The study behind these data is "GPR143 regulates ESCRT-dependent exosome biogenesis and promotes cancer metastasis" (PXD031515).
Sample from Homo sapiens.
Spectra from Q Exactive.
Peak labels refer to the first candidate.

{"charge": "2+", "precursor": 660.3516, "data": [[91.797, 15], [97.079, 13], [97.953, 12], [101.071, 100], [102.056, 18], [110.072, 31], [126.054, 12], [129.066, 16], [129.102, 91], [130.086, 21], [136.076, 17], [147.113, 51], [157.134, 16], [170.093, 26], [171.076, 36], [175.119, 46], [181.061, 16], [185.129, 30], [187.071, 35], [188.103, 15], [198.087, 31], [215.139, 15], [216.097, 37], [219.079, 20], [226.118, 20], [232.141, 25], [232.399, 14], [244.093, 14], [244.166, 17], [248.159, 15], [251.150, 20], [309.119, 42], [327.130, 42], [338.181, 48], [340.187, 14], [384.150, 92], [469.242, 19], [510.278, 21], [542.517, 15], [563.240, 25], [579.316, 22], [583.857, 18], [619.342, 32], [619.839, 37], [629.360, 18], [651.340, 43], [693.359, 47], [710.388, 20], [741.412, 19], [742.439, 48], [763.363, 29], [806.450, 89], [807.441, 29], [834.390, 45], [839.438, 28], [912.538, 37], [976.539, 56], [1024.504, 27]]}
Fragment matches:
101.071	a1
129.102	y1-18
130.086	y1-17
147.113	y1
188.103	a2
198.087	b2-18
215.139	internal-IT
216.097	b2
219.079	internal-AM[Oxidation]
248.159	y2
327.130	b3-17
338.181	y6-18^2
384.150	b4-17
579.316	y5
629.360	y6-64
651.340	parent-18^2
693.359	y6
742.439	y7-64
806.450	y7
807.441	y7 isotope
912.538	y9-64
976.539	y9
First choice: QSQGILNAM[Oxidation]ITK
Estimated probability: 99%
Also possible: -
Mods: oxidation on M9; Theoretical neutral mass: 1318.6915 Da; Backbone bonds with an ion: 7 of 11; Protein match: HAUS augmin-like complex subunit 3 (HAUS3, Q68CZ6); Residues: 150-161; Precursor neutral mass: 1318.689 Da